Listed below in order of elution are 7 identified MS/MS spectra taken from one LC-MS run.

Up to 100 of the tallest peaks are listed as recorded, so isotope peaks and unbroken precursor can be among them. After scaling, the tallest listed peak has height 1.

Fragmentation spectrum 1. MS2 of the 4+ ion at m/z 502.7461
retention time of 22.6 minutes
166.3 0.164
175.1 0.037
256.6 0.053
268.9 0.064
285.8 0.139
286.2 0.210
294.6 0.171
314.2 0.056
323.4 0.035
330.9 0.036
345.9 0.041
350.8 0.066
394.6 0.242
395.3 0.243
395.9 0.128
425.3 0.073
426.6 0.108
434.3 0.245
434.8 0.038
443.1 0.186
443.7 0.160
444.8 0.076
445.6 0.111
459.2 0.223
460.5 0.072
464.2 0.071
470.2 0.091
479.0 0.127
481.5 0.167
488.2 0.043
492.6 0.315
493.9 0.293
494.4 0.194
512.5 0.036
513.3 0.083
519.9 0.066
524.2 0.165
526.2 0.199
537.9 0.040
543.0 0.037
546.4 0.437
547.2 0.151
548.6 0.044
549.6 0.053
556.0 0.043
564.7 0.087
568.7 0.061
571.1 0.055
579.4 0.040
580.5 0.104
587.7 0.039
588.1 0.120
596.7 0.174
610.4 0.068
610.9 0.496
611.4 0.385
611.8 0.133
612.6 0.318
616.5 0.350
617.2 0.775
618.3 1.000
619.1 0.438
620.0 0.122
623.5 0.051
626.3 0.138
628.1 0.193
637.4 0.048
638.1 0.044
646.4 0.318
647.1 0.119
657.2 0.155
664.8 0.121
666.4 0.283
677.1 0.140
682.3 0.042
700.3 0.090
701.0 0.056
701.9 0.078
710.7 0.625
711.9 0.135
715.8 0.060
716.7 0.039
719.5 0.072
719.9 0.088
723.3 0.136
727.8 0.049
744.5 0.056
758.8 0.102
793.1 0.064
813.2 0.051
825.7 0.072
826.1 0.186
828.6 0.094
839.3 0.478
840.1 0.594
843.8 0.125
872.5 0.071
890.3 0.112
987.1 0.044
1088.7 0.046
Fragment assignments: 175.1 is y1 +R | 166.3 is y2^2 +R | 394.6 is y6^2 | 459.2 is y7^2 +E | 524.2 is y8^2 +E | 666.4 is y10^2 +RE | 434.3 is b1 +(tmtpro)-E | 546.4 is b6^2 | 610.9 is b7^2 +E | 646.4 is b8^2 +A | 710.7 is b9^2 +E | 839.3 is b11^2 +QE | 314.2 is y2-17 | 700.3 is y5-17 | 588.1 is y4 or y9^2
Putative IDs:
1. (tmtpro)-ENEREEEAEQERR 99%
Explained intensity: 26%
Bond coverage: 9 of 12
Taxon: Mus musculus
Residues the ladder does not order: N2-E3, R4-E5, Q10-E11

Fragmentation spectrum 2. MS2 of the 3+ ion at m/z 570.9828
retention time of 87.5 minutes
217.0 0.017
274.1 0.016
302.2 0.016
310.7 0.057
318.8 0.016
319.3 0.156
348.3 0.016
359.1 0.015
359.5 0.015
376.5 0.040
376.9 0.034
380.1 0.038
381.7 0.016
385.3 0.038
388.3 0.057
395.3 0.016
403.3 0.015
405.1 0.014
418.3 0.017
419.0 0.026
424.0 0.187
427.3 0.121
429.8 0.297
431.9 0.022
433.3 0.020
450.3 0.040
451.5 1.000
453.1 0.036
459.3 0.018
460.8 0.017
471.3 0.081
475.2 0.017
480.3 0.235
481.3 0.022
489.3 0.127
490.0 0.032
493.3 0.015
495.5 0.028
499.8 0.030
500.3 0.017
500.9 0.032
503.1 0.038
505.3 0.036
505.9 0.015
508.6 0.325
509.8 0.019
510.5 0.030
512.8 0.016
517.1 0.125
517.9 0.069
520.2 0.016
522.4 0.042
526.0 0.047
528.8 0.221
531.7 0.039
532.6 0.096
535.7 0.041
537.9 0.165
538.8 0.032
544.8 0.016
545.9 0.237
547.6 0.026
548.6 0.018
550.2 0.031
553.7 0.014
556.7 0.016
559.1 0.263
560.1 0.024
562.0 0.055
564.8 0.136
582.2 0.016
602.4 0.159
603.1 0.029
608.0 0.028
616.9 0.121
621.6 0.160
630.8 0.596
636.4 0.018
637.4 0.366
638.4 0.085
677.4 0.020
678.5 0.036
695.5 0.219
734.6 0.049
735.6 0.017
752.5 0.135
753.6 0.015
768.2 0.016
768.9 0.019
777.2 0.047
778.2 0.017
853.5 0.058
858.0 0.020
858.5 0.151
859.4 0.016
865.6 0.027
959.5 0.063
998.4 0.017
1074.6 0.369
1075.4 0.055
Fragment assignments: 451.5 is y1 +K(tmtpro) | 637.4 is y2 +W | 319.3 is y2^2 | 752.5 is y3 +D | 853.5 is y4 +T | 427.3 is y4^2 | 508.6 is y5^2 +Y | 532.6 is b2 +(tmtpro)-NL | 695.5 is b3 +Y | 858.5 is b4 +Y | 429.8 is b4^2 | 959.5 is b5 +T | 480.3 is b5^2 | 1074.6 is b6 +D | 537.9 is b6^2 | 630.8 is b7^2 +W | 734.6 is y3-18 | 677.4 is b3-18 | 678.5 is b3-17 | 471.3 is b5-18^2 | 528.8 is b6-18^2 | 638.4 is y2 isotope | 735.6 is y3-18 isotope | 753.6 is y3 isotope | 859.4 is b4 isotope | 1075.4 is b6 isotope
Putative IDs:
1. (tmtpro)-NLYYTDWK(tmtpro) 99%
Explained intensity: 60%
Bond coverage: 6 of 7
Taxon: Mus musculus
Residues the ladder does not order: N1-L2

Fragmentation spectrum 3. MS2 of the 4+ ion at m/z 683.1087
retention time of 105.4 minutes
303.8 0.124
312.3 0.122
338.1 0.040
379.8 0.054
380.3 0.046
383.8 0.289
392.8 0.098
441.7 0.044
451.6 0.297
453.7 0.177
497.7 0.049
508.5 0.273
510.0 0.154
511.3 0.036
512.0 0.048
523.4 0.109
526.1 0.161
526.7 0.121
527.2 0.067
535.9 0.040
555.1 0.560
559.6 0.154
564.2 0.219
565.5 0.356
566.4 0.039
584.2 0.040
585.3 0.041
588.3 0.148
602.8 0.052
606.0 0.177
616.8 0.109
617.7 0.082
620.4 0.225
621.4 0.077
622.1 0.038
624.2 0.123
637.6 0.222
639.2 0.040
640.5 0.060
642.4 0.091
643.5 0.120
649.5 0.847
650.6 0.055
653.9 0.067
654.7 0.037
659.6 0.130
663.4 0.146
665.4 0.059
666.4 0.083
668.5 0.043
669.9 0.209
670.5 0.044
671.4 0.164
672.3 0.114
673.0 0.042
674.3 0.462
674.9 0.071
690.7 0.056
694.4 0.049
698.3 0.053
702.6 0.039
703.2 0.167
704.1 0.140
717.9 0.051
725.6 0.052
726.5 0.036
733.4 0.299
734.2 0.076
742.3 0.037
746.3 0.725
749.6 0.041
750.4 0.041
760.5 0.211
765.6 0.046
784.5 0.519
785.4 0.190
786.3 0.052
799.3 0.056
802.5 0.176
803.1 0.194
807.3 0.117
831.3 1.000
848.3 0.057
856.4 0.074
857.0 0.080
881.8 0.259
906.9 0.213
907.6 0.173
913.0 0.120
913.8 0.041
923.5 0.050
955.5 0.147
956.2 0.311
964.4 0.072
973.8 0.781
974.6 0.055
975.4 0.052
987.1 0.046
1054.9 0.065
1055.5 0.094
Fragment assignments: 451.6 is y1 +K(tmtpro) | 508.5 is y2 +G | 453.7 is y5^2 +FHI | 510.0 is y6^2 +L | 559.6 is y7^2 +V | 746.3 is y10^2 +EED | 802.5 is y11^2 +L | 831.3 is y12^2 +G | 881.8 is y13^2 +T | 973.8 is y15^2 +PS | 649.5 is y15^3 | 703.2 is y16^3 +C(cam) | 523.4 is b2 +(tmtpro)-SM | 784.5 is b4 +TC(cam) | 620.4 is b9^2 | 807.3 is b12^2 +EED | 913.0 is b14^2 +VL | 1055.5 is b16^2 +FH | 785.4 is b4 isotope
Putative IDs:
1. (tmtpro)-SMTC(cam)PSTGLEEDVLFHIGK(tmtpro) 99%
Explained intensity: 43%
Bond coverage: 13 of 18
Taxon: Mus musculus
Residues the ladder does not order: S1-M2, P5-S6, E10-D12, F15-H16

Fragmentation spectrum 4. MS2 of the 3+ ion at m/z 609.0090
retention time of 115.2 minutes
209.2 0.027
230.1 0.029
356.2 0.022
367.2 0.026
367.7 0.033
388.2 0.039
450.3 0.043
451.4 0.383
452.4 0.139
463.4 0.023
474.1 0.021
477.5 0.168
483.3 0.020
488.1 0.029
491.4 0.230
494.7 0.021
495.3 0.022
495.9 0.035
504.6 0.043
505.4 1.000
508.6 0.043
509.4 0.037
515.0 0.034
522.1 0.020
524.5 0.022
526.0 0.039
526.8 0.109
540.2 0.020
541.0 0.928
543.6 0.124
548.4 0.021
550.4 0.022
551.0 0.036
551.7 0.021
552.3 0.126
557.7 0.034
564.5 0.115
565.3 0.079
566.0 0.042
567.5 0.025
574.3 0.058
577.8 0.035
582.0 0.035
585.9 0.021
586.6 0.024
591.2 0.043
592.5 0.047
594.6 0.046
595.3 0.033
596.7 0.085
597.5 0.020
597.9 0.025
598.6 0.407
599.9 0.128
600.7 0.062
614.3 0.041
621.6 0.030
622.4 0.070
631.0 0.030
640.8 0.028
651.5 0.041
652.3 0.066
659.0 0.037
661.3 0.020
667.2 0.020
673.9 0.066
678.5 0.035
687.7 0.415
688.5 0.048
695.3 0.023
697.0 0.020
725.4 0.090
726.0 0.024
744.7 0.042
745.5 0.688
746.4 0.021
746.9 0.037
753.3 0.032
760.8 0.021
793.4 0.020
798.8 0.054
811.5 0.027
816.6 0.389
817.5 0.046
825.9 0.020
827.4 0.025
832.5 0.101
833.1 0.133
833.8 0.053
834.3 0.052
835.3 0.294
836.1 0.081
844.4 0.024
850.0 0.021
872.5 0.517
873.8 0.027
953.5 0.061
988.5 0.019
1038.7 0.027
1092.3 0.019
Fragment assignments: 451.4 is y1 +K(tmtpro) | 598.6 is y2 +F | 745.5 is y3 +F | 816.6 is y4 +A | 953.5 is y5 +H | 477.5 is y5^2 | 687.7 is y8^2 +C(cam)LF | 725.4 is b3 +(tmtpro)-FC(cam)L | 872.5 is b4 +F | 505.4 is b5^2 +H | 541.0 is b6^2 +A | 746.4 is y3 isotope | 817.5 is y4 isotope
Putative IDs:
1. (tmtpro)-FC(cam)LFHAFFK(tmtpro) 99%
Explained intensity: 55%
Bond coverage: 7 of 8
Taxon: Mus musculus
Residues the ladder does not order: C2-L3

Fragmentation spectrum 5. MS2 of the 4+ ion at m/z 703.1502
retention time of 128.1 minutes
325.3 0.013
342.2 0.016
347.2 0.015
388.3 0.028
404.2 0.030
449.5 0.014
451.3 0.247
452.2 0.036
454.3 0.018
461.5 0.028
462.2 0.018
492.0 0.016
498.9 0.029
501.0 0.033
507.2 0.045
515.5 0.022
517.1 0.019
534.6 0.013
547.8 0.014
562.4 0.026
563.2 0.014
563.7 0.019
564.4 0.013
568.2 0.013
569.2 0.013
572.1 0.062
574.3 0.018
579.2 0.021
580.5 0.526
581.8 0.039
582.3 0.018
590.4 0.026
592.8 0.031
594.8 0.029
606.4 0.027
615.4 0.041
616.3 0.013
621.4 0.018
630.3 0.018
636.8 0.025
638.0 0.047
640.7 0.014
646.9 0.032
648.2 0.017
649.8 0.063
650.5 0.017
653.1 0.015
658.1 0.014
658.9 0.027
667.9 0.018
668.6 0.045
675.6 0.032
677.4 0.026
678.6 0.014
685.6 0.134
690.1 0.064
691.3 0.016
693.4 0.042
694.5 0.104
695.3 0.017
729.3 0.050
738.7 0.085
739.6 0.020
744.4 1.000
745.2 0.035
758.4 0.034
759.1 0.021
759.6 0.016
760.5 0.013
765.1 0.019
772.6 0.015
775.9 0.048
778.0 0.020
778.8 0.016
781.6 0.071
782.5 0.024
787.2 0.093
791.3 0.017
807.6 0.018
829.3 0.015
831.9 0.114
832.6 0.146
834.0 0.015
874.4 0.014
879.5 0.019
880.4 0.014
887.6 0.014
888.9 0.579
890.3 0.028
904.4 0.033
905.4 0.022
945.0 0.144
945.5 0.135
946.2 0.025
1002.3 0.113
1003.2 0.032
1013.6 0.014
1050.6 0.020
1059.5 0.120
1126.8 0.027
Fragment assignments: 451.3 is y1 +K(tmtpro) | 580.5 is y2 +E | 693.4 is y3 +L | 758.4 is b10^2 | 831.9 is b11^2 +F | 888.9 is b12^2 +I | 945.0 is b13^2 +L | 1002.3 is b14^2 +N | 1059.5 is b15^2 +N | 562.4 is y2-18 | 452.2 is y1 isotope
Putative IDs:
1. (tmtpro)-TQLLHVFQEDFILNNLEK(tmtpro) 99%
Explained intensity: 35%
Bond coverage: 8 of 17
Taxon: Mus musculus
Residues the ladder does not order: T1-D10

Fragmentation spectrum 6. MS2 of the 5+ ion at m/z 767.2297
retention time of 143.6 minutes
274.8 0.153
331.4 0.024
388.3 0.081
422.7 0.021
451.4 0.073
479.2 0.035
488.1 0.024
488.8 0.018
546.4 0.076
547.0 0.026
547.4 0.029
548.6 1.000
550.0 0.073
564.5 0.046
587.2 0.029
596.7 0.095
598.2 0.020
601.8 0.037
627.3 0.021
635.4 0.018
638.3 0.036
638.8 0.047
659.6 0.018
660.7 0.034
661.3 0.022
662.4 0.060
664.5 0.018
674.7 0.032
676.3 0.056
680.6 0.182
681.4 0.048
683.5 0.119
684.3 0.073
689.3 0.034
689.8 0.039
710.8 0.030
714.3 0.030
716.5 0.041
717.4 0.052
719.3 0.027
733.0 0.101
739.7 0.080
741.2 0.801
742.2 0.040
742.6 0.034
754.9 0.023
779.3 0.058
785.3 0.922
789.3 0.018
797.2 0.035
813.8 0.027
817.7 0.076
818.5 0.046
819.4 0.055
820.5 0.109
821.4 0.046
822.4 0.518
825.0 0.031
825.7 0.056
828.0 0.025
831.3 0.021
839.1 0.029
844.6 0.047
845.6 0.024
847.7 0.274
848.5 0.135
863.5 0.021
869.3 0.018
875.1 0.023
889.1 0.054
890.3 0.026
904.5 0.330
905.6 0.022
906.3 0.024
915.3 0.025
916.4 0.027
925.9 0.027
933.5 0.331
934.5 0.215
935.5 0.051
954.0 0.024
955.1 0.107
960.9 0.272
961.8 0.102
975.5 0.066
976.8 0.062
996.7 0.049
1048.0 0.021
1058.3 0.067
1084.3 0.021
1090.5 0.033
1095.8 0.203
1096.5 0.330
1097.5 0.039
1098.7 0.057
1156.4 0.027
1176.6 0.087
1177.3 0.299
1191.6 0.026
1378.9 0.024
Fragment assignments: 451.4 is y1 +K(tmtpro) | 548.6 is y2 +P | 274.8 is y2^2 | 661.3 is y3 +L | 741.2 is y10^2 | 1098.7 is y14^2 | 733.0 is y14^3 | 662.4 is b3 +(tmtpro)-EEV | 975.5 is b6 +VTI | 1090.5 is b7 +D | 1191.6 is b8 +T | 596.7 is b8^2 | 847.7 is b12^2 | 960.9 is b14^2 +LL | 1176.6 is b15^2 +K(tmtpro)
Putative IDs:
1. (tmtpro)-EEVVTIDTWMQGLLK(tmtpro)PTC(cam)LYGQLPK(tmtpro) 99%
Explained intensity: 32%
Bond coverage: 11 of 24
Residues the ladder does not order: E1-V3, V4-I6, W9-Q11, P16-Q22

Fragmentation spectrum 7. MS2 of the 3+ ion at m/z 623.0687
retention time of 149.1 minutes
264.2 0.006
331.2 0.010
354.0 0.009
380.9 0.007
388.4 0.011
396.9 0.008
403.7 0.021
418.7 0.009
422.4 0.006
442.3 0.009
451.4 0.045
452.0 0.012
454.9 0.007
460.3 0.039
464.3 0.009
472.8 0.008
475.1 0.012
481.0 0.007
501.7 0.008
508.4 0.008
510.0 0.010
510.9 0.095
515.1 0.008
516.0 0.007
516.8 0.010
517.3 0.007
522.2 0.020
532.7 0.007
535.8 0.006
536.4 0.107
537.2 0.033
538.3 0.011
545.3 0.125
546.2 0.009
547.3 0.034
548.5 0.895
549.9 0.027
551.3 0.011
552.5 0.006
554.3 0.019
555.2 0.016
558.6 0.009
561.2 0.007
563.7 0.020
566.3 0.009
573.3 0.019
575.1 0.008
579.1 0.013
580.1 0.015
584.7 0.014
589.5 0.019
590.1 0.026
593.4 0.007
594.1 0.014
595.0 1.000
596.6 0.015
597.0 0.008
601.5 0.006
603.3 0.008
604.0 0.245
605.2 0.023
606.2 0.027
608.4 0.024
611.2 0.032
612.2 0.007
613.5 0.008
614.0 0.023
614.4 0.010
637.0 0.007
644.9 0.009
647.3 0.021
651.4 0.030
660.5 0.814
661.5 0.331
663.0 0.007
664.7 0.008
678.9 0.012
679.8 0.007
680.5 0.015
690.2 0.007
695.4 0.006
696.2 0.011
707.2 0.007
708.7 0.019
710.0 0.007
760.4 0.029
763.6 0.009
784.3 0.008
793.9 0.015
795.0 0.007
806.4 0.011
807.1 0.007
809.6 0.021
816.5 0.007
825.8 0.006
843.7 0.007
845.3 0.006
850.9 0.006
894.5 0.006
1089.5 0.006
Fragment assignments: 451.4 is y1 +K(tmtpro) | 548.5 is y2 +P | 760.4 is y4 +VL | 460.3 is b6^2 | 510.9 is b7^2 +T | 604.0 is b9^2 +SV | 660.5 is b10^2 +L | 545.3 is b8-18^2 | 595.0 is b9-18^2 | 651.4 is b10-18^2 | 608.4 is a3
Putative IDs:
1. (tmtpro)-AIFAVLTSVLPK(tmtpro) 99%
Explained intensity: 70%
Bond coverage: 6 of 11
Taxon: Mus musculus
Residues the ladder does not order: A1-L6

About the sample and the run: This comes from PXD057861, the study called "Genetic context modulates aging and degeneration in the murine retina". The biological source of the sample is Mus musculus. Sample details: material: retina; mixed conditions: nine mouse strains at 4, 12 and 18 months, both sexes, plus pooled carrier channel. The sample was digested using trypsin. The fragmentation method was CID, and the measurements were made on Orbitrap Eclipse. Fragment tolerance: 0.5 m/z.